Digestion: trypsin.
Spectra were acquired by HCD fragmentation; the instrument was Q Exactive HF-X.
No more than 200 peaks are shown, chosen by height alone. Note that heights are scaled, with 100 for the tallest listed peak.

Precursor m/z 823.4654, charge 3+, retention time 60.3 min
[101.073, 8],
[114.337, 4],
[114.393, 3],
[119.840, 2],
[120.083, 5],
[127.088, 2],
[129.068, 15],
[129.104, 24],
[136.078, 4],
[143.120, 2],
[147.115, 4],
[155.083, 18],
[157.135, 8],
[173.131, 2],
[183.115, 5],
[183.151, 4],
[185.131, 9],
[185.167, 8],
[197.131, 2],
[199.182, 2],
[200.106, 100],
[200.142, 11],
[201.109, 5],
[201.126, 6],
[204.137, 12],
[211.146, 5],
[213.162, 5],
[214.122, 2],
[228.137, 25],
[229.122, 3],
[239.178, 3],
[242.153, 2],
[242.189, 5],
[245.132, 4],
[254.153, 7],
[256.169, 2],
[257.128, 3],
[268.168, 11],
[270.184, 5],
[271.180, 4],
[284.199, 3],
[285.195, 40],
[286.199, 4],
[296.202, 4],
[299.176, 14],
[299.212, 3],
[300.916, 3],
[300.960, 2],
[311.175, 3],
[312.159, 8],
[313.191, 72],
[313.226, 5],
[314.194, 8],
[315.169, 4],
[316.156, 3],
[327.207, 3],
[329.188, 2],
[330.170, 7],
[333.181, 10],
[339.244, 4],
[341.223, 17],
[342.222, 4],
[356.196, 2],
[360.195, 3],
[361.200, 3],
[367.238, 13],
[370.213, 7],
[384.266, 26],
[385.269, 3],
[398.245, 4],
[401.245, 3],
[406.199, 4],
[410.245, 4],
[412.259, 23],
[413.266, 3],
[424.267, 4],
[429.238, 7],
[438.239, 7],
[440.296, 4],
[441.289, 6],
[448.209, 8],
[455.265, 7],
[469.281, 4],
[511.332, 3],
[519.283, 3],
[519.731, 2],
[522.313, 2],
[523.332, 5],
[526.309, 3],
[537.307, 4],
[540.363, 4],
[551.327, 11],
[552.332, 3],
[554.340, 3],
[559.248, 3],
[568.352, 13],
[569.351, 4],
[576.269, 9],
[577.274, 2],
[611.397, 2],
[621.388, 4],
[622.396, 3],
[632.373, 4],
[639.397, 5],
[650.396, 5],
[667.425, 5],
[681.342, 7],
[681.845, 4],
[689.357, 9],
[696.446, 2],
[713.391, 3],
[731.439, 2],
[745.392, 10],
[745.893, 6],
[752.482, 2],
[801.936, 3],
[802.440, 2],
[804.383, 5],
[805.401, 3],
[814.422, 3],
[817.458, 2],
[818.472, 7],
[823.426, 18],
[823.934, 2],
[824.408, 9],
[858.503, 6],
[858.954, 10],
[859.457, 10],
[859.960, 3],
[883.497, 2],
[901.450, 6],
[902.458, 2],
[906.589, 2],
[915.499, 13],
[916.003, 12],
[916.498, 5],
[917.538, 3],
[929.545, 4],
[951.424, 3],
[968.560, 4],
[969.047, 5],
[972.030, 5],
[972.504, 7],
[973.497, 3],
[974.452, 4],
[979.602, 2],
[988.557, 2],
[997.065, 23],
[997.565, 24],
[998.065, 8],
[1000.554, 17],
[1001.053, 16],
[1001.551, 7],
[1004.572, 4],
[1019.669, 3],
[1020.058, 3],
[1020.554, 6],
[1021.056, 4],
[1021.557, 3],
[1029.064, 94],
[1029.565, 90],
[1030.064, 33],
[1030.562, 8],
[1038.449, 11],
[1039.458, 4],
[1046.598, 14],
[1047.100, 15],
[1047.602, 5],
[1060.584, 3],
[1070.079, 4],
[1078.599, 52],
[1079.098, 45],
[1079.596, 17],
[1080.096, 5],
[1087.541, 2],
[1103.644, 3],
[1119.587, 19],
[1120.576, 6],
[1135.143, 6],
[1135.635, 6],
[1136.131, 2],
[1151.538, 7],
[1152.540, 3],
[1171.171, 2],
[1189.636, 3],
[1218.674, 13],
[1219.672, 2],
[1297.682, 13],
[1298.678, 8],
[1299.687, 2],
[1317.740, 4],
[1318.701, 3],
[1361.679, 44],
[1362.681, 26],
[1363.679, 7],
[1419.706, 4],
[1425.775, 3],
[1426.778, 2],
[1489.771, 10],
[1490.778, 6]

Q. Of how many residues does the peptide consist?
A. The peptide has 24 residues.

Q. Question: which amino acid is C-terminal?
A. It is lysine (K).

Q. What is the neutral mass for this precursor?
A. 2467.374 Da, the result of (m/z minus 1.00728) times 3.

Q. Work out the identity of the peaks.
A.
101.073: a(2)+
129.068: b(2)+
129.104: y(1)-H2O+
147.115: y(1)+
157.135: int(AL-CO)
183.151: int(PI-CO)
185.131: int(AL)
185.167: int(LV-CO)
200.106: b(3)+
200.142: int(LN-CO)
201.109: b(3)+ M+1
204.137: y(2)+
211.146: int(PI)
213.162: int(LV)
214.122: int(VGG)
228.137: int(LN)
229.122: int(DI)
242.153: int(IQ)
242.189: int(IK)
256.169: int(AAL)
270.184: int(LVG)
284.199: int(ALV)
285.195: a(4)+
286.199: a(4)+ M+1
313.191: b(4)+
314.194: b(4)+ M+1
315.169: y(3)-H2O+
316.156: y(3)-NH3+
327.207: int(LVGG)
333.181: y(3)+
339.244: int(IKP)
341.223: int(LLN)
384.266: a(5)+
385.269: a(5)+ M+1
398.245: int(GLLN)
412.259: b(5)+
413.266: b(5)+ M+1
441.289: a(6)+
448.209: y(4)+
469.281: b(6)+
519.731: y(9)++
526.309: b(7)+
559.248: y(5)-NH3+
576.269: y(5)+
577.274: y(5)+ M+1
681.342: y(12)++
681.845: y(12)++ M+1
689.357: y(6)+
713.391: y(13)-CH4SO++
745.392: y(13)++
745.893: y(13)++ M+1
752.482: b(9)+
801.936: y(14)++
802.440: y(14)++ M+1
804.383: y(7)+
817.458: precursor-H2O+++
858.954: y(15)++
859.457: y(15)++ M+1
859.960: y(15)++ M+2
883.497: y(16)-CH4SO++
915.499: y(16)++
916.003: y(16)++ M+1
916.498: y(16)++ M+2
951.424: y(8)+
968.560: y(18)-CH4SO++
974.452: y(9)-CH4SO+
979.602: b(11)+
997.065: y(19)-CH4SO++
997.565: y(19)-CH4SO++ M+1
998.065: y(19)-CH4SO++ M+2
1000.554: y(18)++
1001.053: y(18)++ M+1
1001.551: y(18)++ M+2
1020.058: y(19)-H2O++
1020.554: y(19)-NH3++
1021.056: y(19)-NH3++ M+1
1021.557: y(19)-NH3++ M+2
1029.064: y(19)++
1029.565: y(19)++ M+1
1030.064: y(19)++ M+2
1030.562: y(19)++ M+3
1038.449: y(9)+
1039.458: y(9)+ M+1
1046.598: y(20)-CH4SO++
1047.100: y(20)-CH4SO++ M+1
1047.602: y(20)-CH4SO++ M+2
1070.079: y(20)-NH3++
1078.599: y(20)++
1079.098: y(20)++ M+1
1079.596: y(20)++ M+2
1080.096: y(20)++ M+3
1087.541: y(10)-CH4SO+
1135.143: y(21)++
1135.635: y(21)++ M+1
1136.131: y(21)++ M+2
1151.538: y(10)+
1152.540: y(10)+ M+1
1297.682: y(12)-CH4SO+
1298.678: y(12)-CH4SO+ M+1
1299.687: y(12)-CH4SO+ M+2
1361.679: y(12)+
1362.681: y(12)+ M+1
1363.679: y(12)+ M+2
1425.775: y(13)-CH4SO+
1426.778: y(13)-CH4SO+ M+1
1489.771: y(13)+
1490.778: y(13)+ M+1

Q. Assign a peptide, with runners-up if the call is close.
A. {"GAALVGGLLNIKPILSM(ox)DIQDEGK": "firm"}
Probable second peptide in the scan: LSEVVDSVSVLLSGDK [z=2] - b(2)+ 201.126, b(3)+ 330.170, y(4)+ 406.199, b(4)+ 429.238, y(5)+ 519.283, y(6)+ 632.373, y(7)+ 731.439, y(8)+ 818.472, y(9)+ 917.538, y(10)+ 1004.572, y(12)+ 1218.674, y(13)+ 1317.740